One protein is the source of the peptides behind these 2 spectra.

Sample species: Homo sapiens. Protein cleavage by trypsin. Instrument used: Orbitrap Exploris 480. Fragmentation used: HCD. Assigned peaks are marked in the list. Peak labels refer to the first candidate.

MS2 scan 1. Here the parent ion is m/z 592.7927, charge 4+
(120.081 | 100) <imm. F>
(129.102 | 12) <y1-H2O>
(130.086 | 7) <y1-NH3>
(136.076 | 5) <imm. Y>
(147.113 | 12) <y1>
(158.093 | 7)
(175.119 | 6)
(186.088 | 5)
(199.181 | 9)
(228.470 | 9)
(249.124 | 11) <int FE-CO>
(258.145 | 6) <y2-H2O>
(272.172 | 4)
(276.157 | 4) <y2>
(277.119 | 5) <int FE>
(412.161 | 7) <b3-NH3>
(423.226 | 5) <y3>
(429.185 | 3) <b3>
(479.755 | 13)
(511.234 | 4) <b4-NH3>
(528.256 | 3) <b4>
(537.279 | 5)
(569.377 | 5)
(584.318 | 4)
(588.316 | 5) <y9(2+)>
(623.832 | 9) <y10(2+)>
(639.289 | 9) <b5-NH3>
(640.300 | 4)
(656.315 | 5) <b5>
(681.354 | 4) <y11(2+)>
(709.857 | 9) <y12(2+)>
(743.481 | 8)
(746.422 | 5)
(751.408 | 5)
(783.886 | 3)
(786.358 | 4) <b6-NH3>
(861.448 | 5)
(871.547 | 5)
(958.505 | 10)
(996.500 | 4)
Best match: QYHVQFFGDAPERAWIFEK (99%)

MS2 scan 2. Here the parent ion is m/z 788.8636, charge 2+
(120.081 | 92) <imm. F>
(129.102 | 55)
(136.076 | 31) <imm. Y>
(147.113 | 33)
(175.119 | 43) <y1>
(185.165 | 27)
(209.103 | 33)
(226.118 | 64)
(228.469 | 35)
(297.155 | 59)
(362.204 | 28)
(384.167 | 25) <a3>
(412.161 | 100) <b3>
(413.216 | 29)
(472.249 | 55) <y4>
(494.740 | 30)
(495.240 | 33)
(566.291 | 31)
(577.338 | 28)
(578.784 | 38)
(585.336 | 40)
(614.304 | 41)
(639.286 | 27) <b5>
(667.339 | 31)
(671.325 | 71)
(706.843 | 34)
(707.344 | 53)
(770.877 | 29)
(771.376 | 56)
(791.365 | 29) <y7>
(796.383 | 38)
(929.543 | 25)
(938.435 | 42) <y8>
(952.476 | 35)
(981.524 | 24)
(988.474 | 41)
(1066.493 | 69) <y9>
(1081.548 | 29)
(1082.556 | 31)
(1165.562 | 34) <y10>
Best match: [Gln->pyro-Glu]-QYHVQFFGDAPER (99%)

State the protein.
Histone-lysine N-methyltransferase NSD2 (NSD2, O96028).

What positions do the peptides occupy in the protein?
QYHVQFFGDAPER (261-273), QYHVQFFGDAPERAWIFEK (261-279).

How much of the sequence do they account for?
Covered: 19 of 1365 residues = 1%.